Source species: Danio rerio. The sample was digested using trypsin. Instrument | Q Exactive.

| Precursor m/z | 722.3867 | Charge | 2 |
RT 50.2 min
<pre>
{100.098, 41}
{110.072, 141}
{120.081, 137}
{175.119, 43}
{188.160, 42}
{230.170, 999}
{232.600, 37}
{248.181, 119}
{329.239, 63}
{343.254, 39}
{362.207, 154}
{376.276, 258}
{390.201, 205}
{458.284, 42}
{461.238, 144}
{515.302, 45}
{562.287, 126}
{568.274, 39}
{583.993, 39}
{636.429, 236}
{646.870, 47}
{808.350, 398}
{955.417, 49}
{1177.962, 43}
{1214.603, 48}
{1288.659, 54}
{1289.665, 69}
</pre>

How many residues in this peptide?
It has 8 residues.

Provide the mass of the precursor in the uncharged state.
1442.759 Da, the result of (m/z minus 1.00728) times 2.

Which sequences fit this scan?
(tmt)-C(cam)ATMDFLK(tmt)
ID confidence: almost certain, 99%
Other contenders: none

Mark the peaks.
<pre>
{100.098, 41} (n/a)
{110.072, 141} (n/a)
{120.081, 137} (Imm-F)
{175.119, 43} (n/a)
{188.160, 42} (n/a)
{230.170, 999} (intact tag)
{232.600, 37} (n/a)
{248.181, 119} (n/a)
{329.239, 63} (n/a)
{343.254, 39} (n/a)
{362.207, 154} (a1)
{376.276, 258} (y1)
{390.201, 205} (b1)
{458.284, 42} (n/a)
{461.238, 144} (b2)
{515.302, 45} (n/a)
{562.287, 126} (b3)
{568.274, 39} (n/a)
{583.993, 39} (n/a)
{636.429, 236} (y3)
{646.870, 47} (n/a)
{808.350, 398} (b5)
{955.417, 49} (b6)
{1177.962, 43} (n/a)
{1214.603, 48} (n/a)
{1288.659, 54} (n/a)
{1289.665, 69} (n/a)
</pre>